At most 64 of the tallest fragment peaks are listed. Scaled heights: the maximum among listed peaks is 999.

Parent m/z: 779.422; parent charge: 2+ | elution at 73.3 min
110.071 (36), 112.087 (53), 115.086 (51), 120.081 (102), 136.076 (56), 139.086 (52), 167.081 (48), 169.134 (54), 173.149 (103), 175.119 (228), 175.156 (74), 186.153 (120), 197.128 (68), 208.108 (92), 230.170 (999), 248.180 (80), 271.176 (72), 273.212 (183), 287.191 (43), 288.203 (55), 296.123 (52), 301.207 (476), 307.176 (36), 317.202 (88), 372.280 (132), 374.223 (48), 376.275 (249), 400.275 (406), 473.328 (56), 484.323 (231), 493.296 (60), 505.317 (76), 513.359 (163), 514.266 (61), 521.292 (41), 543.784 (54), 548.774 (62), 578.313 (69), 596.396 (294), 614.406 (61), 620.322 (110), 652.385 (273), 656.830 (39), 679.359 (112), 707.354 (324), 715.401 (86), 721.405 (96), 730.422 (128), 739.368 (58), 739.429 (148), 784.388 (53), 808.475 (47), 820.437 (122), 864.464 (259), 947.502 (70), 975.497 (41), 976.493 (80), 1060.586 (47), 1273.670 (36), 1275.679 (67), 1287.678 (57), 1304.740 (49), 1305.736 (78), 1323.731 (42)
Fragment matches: 120.081 [immonium F] | 230.170 [whole tag] | 273.212 [a1] | 301.207 [b1] | 372.280 [a2] | 376.275 [y1] | 400.275 [b2] | 505.317 [y2] | 513.359 [b3] | 596.396 [b4-H3PO4] | 652.385 [y3] | 808.475 [b6-H3PO4] | 864.464 [y5] | 947.502 [y6-H3PO4] | 1060.586 [y7-H3PO4]
Possible sequences:
1) [+229.1629]-AVIT[+79.9663]PDFEK[+229.1629] (confidence 99%)
Molecular formula: C63[13C]8H115N12[15N]2O22P; Calculated mass: 1556.8257 Da; Bond coverage: 7 of 8; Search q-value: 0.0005; From protein: Deoxynucleotidyltransferase terminal-interacting protein 2 (DNTTIP2, Q5QJE6); Location: 607-615; Taxon: Homo sapiens; Measured neutral mass: 1556.829 Da

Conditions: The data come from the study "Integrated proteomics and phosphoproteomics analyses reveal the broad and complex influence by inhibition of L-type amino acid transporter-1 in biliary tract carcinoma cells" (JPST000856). The sample was taken from Homo sapiens. Conditions of this sample: strain: HuCCT1; material: biliary tract cancer cells; extract: IMAC phosphopeptide enrichment. Enzymatic digestion was performed using trypsin. Mass spectrometer used: Q Exactive.